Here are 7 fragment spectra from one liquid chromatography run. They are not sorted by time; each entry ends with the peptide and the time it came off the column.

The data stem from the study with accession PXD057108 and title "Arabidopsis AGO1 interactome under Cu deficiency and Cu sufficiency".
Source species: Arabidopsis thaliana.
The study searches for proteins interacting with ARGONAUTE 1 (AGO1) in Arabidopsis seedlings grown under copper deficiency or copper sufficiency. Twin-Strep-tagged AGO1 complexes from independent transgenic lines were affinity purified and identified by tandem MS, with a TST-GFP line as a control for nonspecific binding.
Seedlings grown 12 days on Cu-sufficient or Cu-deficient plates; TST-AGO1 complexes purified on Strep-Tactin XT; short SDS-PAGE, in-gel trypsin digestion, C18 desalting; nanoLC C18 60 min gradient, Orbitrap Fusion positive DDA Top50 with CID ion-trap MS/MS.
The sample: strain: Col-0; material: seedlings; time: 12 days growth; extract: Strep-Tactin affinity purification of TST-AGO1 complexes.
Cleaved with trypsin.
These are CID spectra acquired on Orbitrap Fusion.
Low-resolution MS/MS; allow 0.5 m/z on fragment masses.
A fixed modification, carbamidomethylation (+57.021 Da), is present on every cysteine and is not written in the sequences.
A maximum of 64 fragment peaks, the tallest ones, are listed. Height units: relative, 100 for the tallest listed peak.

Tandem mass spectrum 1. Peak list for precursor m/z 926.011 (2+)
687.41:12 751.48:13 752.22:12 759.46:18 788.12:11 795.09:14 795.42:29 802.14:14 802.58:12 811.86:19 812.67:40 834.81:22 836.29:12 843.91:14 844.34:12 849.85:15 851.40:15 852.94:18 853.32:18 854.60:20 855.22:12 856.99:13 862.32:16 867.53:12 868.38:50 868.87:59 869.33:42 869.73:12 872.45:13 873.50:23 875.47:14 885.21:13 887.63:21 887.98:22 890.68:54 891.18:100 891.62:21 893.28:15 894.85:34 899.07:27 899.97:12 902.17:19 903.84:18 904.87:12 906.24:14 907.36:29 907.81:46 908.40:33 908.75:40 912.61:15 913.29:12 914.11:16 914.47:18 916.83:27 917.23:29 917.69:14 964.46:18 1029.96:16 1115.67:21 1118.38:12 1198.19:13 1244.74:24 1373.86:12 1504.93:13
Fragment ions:
  751.48 y13++
  759.46 y7+
  802.14 y14++
  887.63 y8+
  917.23 prec-H2O++
  964.46 b8+
  1115.67 y10+
  1244.74 y11+ or b11-H2O+
  1373.86 y12+
  1504.93 b13+
Sequences that fit:
  FTTKEEIDKAVELTVK - 98%
Elution time: 48.2 minutes

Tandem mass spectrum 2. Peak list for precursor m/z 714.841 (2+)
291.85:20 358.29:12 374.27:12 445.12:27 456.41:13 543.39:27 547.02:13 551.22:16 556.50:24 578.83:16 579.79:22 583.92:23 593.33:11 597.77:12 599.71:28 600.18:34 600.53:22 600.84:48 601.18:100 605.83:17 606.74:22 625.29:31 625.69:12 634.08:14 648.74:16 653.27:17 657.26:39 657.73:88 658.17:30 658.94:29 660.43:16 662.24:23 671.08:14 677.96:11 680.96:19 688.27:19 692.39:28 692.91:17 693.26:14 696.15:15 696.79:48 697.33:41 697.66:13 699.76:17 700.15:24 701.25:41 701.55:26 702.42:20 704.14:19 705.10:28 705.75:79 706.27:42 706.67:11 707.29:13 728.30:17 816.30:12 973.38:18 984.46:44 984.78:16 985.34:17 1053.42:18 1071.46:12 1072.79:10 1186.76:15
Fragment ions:
  358.29 b4+
  445.12 b5+
  456.41 y4+
  543.39 y5+
  657.73 y13++
  701.25 y7+
  705.75 prec-H2O++
  728.30 b8+
  816.30 y8+
  973.38 b11+
  984.46 y10+
  1053.42 b12-NH3+ or y11-H2O+
  1071.46 y11+
Sequences that fit:
  GGKDSPADSASPSPR - 99%
Elution time: 20.5 minutes

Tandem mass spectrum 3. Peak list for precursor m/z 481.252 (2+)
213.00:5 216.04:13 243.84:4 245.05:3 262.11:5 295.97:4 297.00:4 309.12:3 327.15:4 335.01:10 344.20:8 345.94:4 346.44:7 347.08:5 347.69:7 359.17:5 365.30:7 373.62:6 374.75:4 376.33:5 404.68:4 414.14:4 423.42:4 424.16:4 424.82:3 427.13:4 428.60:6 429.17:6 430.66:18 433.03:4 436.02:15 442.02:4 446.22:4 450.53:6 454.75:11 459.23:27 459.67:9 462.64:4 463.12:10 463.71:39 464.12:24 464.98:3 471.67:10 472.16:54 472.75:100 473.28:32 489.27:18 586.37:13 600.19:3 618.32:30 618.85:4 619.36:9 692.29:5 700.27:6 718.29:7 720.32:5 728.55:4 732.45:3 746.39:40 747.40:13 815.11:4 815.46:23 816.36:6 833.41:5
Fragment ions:
  216.04 b2+
  262.11 y2+
  327.15 b3-NH3+
  344.20 b3+
  359.17 y3-NH3+
  376.33 y3+
  430.66 y7++
  472.16 prec-H2O++
  489.27 y4+
  586.37 b5+
  618.32 y5+
  700.27 b6+
  746.39 y6+
  747.40 y6+ M+1
  815.46 b7+
  816.36 b7+ M+1
Sequences that fit:
  TNKELNDK - 99%
Elution time: 16.6 minutes

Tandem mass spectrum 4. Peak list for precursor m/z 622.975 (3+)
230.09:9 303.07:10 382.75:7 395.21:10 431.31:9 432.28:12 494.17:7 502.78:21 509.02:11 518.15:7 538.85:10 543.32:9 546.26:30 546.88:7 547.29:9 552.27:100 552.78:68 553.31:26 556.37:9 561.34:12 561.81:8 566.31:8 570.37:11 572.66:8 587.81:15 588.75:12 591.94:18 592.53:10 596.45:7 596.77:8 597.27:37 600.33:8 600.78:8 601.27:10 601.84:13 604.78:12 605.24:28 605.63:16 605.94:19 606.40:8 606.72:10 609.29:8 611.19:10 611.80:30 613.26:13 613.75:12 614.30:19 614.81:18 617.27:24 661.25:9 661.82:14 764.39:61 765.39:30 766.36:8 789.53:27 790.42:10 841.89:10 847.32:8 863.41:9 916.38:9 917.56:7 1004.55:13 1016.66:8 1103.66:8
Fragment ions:
  303.07 y2+
  382.75 y6++
  431.31 y3+
  432.28 y7++
  502.78 b8++
  543.32 b9-H2O++
  546.26 y4+
  552.27 b9++
  600.33 y5-NH3+
  609.29 b5-NH3+
  617.27 y5+
  661.82 b11++
  764.39 y6+
  765.39 y6+ M+1
  789.53 b6+
  790.42 b6+ M+1
  863.41 y7+
  1004.55 b8+
  1103.66 b9+
Sequences that fit:
  QQQQLYSQVFADQQR - 99%
Elution time: 47.8 minutes

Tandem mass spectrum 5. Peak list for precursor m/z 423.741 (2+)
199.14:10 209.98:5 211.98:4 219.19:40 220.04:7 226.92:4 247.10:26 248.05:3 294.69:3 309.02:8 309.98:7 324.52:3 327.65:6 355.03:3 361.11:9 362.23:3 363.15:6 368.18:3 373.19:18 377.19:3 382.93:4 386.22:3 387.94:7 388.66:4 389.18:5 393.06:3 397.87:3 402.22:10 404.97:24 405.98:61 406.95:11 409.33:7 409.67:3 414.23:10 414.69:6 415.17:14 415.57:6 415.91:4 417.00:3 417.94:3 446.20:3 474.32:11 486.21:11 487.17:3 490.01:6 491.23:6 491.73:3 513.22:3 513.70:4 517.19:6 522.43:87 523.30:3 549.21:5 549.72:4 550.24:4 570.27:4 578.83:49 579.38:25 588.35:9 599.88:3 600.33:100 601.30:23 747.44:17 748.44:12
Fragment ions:
  219.19 a2+
  247.10 b2+
  361.11 b3+
  373.19 y3+
  474.32 b4+
  486.21 y4+
  487.17 y4+ M+1
  600.33 y5+
  601.30 y5+ M+1
  747.44 y6+
Sequences that fit:
  VFNLPEK - 90%
Elution time: 40.7 minutes

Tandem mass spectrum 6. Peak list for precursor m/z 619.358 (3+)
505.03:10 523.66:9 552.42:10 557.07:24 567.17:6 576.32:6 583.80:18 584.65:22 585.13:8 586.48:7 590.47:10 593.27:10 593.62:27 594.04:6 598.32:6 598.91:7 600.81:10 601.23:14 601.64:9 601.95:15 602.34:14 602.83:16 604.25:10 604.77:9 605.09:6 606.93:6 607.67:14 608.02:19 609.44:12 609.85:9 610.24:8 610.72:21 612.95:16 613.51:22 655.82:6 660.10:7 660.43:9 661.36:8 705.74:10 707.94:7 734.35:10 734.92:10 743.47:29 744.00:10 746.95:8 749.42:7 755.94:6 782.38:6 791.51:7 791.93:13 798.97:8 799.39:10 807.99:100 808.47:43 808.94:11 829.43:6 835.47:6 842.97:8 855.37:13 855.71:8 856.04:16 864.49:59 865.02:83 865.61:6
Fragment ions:
  593.62 y10++
  707.94 y12++
  743.47 y13++
  755.94 b13++
  791.51 b14++
  799.39 b7+
  807.99 y14++
  864.49 y15++
Sequences that fit:
  KLEAQTQRLELVTAQK - 99%
Elution time: 35.9 minutes

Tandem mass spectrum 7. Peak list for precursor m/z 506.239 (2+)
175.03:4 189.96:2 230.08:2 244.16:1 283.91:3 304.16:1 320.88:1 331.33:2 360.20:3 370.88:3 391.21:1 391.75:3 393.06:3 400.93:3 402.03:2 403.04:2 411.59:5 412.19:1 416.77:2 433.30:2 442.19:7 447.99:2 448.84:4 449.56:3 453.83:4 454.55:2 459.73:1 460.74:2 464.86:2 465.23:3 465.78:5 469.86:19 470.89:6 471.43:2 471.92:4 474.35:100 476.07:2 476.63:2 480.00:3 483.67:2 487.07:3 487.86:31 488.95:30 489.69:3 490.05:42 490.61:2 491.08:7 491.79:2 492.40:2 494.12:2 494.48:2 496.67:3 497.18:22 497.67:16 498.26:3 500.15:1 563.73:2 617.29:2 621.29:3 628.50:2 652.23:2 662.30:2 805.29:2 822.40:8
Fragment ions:
  175.03 y1+
  189.96 b1+
  360.20 y3+
  487.07 b4-H2O+
  497.18 prec-H2O++
  621.29 y5+
  805.29 y7-NH3+
  822.40 y7+
Sequences that fit:
  [+42.0106]-M[+15.9949]NSNFGKR - 95%
Elution time: 24.0 minutes